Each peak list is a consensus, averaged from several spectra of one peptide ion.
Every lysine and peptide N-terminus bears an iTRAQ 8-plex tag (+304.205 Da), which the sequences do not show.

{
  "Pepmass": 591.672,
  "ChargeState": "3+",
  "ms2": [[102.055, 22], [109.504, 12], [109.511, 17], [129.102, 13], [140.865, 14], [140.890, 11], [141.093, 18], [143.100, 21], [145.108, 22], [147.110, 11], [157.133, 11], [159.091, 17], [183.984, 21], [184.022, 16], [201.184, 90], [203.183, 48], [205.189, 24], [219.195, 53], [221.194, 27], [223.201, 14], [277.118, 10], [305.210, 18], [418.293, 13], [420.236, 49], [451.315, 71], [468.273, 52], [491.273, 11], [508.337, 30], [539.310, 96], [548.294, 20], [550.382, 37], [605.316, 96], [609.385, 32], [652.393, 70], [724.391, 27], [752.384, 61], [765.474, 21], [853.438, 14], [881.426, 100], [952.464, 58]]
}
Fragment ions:
ion	m/z
b6	881.43
b4	605.32
y1	451.32
b5	752.38
b7	952.46
b1	420.24
y3	609.39
y2	508.34
a5	724.39
E immonium	102.06
b3	548.29
whole tag	305.21
a6	853.44
b2	491.27
Best candidate: DAGGFEALVTGK (99%)
Modifications: only the fixed ones
Molecular formula: C65[13C]14H129N19[15N]2O24
Monoisotopic mass: 1771.9930 Da
Share of listed intensity explained: 45%
Cleavages seen: 10 of 11
Residues whose order the peaks leave open: L8-V9

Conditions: The sample was prepared from Arabidopsis thaliana. Frag. method: HCD.